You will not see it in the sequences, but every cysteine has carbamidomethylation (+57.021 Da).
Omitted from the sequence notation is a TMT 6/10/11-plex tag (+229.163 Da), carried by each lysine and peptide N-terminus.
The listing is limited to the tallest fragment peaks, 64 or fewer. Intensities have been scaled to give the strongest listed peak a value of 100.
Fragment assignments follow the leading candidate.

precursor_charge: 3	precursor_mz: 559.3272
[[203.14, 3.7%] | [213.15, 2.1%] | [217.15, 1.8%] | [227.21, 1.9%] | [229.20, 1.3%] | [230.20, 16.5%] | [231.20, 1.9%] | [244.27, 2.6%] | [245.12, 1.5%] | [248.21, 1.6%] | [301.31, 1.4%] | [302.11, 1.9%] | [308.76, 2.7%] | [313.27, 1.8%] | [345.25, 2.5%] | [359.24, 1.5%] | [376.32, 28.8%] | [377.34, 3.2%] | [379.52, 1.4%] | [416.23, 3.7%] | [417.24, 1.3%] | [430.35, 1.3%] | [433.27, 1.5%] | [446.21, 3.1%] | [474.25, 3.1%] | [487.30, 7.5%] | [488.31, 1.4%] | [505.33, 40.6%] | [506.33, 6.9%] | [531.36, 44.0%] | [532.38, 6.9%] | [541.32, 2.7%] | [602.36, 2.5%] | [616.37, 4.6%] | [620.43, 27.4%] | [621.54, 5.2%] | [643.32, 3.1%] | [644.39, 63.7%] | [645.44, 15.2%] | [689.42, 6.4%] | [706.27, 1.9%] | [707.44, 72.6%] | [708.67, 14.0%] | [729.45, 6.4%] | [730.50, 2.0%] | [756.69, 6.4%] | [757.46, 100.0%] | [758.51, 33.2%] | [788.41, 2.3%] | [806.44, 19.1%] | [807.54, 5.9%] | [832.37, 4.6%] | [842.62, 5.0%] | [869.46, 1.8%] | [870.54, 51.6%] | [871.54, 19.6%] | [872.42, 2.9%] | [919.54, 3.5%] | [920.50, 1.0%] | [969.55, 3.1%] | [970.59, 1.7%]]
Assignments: y1 +K (376.32); y2 +E (505.33); y3 +D (620.43); y4 +S (707.44); y5 +V (806.44); y6 +L (919.54); b1 +W (416.23); b2 +D (531.36); b3 +I (644.39); b4 +L (757.46); b5 +L (870.54); b6 +V (969.55); y2-H2O (487.30); y3-H2O (602.36); y4-H2O (689.42); a3 (616.37); a4 (729.45); y1 isotope (377.34); b1 isotope (417.24); y2-H2O isotope (488.31); y2 isotope (506.33); b2 isotope (532.38); y3 isotope (621.54); b3 isotope (645.44); b4 isotope (758.51); y5 isotope (807.54); b5 isotope (871.54); y6 isotope (920.50); b6 isotope (970.59)
Peptide: WDILLVSDEK
ID confidence: 0.99
Competing matches: none
Chemical formula: C72[13C]8H128N14[15N]2O22; Precursor mass error: -0.0 ppm; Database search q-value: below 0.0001; Measured neutral mass: 1674.960 Da; Order not shown by the fragments: none

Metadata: The sample under study is from Mus musculus. Proteins were digested with trypsin. The spectra were recorded on Orbitrap Eclipse. Fragments were measured at unit resolution, so match them within 0.5 m/z.